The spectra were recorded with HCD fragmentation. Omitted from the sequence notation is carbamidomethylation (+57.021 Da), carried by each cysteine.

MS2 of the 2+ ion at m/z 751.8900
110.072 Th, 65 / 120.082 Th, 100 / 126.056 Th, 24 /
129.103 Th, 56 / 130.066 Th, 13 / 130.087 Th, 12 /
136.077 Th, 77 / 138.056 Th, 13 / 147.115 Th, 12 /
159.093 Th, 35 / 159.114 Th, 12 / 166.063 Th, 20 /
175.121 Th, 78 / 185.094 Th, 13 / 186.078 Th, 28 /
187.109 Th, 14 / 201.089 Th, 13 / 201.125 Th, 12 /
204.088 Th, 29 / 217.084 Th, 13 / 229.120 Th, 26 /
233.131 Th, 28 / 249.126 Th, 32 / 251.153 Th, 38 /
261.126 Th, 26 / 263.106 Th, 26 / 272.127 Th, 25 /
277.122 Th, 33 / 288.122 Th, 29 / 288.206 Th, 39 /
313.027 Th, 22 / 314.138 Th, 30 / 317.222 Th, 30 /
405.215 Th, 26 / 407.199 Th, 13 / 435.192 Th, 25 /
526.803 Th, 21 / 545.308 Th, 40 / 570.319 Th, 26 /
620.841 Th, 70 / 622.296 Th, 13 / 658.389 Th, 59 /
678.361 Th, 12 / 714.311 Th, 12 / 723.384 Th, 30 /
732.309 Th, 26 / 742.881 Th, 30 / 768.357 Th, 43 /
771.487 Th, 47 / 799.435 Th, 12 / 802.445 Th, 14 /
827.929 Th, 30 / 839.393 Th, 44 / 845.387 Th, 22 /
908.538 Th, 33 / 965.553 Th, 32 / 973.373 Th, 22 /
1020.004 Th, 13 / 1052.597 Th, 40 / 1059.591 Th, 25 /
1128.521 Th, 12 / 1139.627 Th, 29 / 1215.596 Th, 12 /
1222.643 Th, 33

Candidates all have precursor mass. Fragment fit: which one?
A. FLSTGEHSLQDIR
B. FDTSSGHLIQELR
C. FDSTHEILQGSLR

B, i.e. FDTSSGHLIQELR. The matched b and y ions number 3 for A, 16 for B and 8 for C.

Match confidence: 99%
Fragment annotation: 110.07 = imm. H; 120.08 = imm. F; 175.12 = y1+; 217.08 = int. DT; 251.15 = int. HL; 263.11 = b2+; 288.21 = y2+; 526.80 = y9++; 545.31 = y4+; 570.32 = y10++; 620.84 = y11++; 658.39 = y5+; 678.36 = y12++; 732.31 = b7+; 742.88 = precursor-H2O++; 771.49 = y6+; 845.39 = b8+; 908.54 = y7+; 965.55 = y8+; 1052.60 = y9+; 1139.63 = y10+; 1215.60 = b11+